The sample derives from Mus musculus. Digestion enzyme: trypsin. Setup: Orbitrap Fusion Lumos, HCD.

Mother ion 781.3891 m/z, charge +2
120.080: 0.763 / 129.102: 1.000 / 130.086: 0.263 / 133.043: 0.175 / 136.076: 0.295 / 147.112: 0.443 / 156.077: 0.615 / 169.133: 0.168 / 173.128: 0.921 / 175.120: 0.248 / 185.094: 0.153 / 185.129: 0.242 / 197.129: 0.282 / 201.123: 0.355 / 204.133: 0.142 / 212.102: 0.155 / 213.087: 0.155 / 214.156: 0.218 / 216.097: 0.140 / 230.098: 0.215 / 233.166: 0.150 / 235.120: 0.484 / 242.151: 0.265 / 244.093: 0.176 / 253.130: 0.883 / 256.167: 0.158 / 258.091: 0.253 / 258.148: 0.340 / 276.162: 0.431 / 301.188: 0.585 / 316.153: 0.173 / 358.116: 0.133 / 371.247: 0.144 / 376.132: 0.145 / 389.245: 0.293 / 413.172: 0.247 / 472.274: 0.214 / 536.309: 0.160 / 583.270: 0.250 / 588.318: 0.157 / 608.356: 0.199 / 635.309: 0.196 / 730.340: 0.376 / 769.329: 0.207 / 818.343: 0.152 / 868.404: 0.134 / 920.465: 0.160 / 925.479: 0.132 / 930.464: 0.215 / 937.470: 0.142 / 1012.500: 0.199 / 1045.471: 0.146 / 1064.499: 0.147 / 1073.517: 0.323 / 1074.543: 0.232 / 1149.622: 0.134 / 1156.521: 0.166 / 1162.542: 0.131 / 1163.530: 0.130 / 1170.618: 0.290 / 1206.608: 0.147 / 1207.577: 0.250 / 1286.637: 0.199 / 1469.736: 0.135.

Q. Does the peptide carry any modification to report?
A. Yes, the peptide carries carbamidomethylation on C11.

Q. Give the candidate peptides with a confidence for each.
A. KFIQDSIFGLC(cam)PH, probability 0.90

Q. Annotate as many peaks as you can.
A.
y2 253.130
immonium F 120.080
y1 156.077
y2-18 235.120
y6 730.340
y5 583.270
y8 930.464
y11 1286.637
y11-17^2 635.309
immonium C(cam) 133.043
DSI internal 316.153
y10-17 1156.521
y9 1045.471
b3-18 371.247
b10 1149.622

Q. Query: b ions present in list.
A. b10.

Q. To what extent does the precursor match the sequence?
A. The mass error is -7.8 ppm, as the calculated m/z is 781.3952.

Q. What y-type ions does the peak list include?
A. y1, y2, y5, y6, y8, y9 and y11.